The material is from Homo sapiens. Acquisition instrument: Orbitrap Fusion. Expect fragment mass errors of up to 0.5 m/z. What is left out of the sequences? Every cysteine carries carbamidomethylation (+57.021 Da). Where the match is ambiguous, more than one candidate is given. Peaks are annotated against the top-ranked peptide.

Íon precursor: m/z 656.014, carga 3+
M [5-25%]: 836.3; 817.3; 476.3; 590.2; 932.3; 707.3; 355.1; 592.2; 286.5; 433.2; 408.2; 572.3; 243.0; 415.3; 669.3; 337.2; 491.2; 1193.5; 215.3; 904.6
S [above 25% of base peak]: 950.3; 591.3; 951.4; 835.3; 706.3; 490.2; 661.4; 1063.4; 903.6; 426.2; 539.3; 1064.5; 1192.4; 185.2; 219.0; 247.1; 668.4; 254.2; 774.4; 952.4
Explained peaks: y1+ +R[Label:13C(6)15N(4)] at 185.2; y3+ +TF at 433.2; y4+ +G at 490.2; y5+ +T at 591.3; y6+ +D at 706.3; y7+ +E at 835.3; y8+ +D at 950.3; y9+ +L at 1063.4; y10+ +E at 1192.4; b6+ at 590.2; b7+ +A at 661.4; b8+ +I at 774.4; b9+ +E at 903.6; y3-H2O+ at 415.3; y8-H2O+ at 932.3; b6-H2O+ at 572.3; y15++ or y7-H2O+ at 817.3; y4+ 13C at 491.2; y5+ 13C at 592.2; y6+ 13C at 707.3; y7+ 13C at 836.3; b9+ 13C at 904.6; y8+ 13C at 951.4; y9+ 13C at 1064.5; y10+ 13C at 1193.5
Hits: {"K[Label:13C(6)15N(2)]VPGVTAIELDEDTGTFR[Label:13C(6)15N(4)]": "confident"}
PTMs: a heavy SILAC label on K1 and a heavy SILAC label on R18; Monoisotopic mass: 1965.0174 Da; Intensity explained: 72%; Backbone bonds with an ion: 11 of 17; Source protein: RNA-binding protein FXR1 (FXR1, P51114)